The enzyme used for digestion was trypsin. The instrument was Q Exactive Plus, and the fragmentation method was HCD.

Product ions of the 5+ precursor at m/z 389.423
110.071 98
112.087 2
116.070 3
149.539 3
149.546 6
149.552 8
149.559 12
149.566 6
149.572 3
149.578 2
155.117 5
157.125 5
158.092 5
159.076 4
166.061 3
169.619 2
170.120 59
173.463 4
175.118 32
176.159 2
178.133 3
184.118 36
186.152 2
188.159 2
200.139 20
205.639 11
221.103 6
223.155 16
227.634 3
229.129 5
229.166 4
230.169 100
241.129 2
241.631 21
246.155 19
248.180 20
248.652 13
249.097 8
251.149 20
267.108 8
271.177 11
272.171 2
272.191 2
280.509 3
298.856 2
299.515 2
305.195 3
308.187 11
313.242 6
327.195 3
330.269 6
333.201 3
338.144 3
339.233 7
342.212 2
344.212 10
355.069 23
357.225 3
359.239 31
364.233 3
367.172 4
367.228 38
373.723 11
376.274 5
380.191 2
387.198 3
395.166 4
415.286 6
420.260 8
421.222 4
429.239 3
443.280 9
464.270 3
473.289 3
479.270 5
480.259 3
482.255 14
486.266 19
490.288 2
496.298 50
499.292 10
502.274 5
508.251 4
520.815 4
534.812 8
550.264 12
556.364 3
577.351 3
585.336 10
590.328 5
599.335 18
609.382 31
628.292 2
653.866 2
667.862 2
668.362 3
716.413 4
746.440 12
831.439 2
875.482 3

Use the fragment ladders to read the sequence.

The precursor at m/z 389.423, charge 5+, has a neutral mass of 1942.079 Da.

y series from the C-terminal end, starting value H2O + H+ (19.018):
y1 175.118: +156.100 = R
y2 246.155: +71.037 = A
y3 359.239: +113.084 = L/I
y4 496.298: +137.059 = H
y5 609.382: +113.084 = L/I
y6 746.440: +137.058 = H
y7 875.482: +129.042 = E
Between the last y ion and the whole peptide (MH+): 1067.60 = unidentified residues

The b series is read from the N-terminus and starts from a proton (1.007):
b1 367.228: +366.221 = H with the terminal +229.16
b2 482.255: +115.027 = D

b 482.255 plus y 875.482 differs from the neutral mass plus two protons by 586.36 = unidentified residues

From these steps alone: (tmt)-HD<586.36>EHLHLAR. I and L are not distinguished.

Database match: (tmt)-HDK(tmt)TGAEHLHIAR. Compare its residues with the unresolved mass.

Gap 586.36 -> K(tmt)TGA (586.364)
Calculated mass 1942.090 Da; observed 1942.079 Da.

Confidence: 99%
Peak assignments: imm. H (110.071), imm. R-NH3 (112.087), y1-NH3 (158.092), TG internal (159.076), y1 (175.118), b1(2+) (184.118), HL-CO internal (223.155), y2-NH3 (229.129), whole tag (230.169), b2(2+) (241.631), y2 (246.155), y4(2+) (248.652), EH-H2O internal (249.097), HL internal (251.149), EH internal (267.108), b3(3+) (280.509), y5(2+) (305.195), b5(3+) (333.201), AEH internal (338.144), a1 (339.233), y3-NH3 (342.212), y3 (359.239), LHI internal (364.233), b1 (367.228), y6(2+) (373.723), EHL internal (380.191), GAEH internal (395.166), b3(2+) (420.260), y7-H2O(2+) (429.239), DK(tmt) internal (473.289), y4-NH3 (479.270), b2 (482.255), b5-H2O(2+) (490.288), y4 (496.298), b5(2+) (499.292), y9(2+) (502.274), b6(2+) (534.812), b12(3+) (590.328), b7(2+) (599.335), y5 (609.382), b8(2+) (667.862), b8(2+) iso1 (668.362), y6 (746.440), y7 (875.482)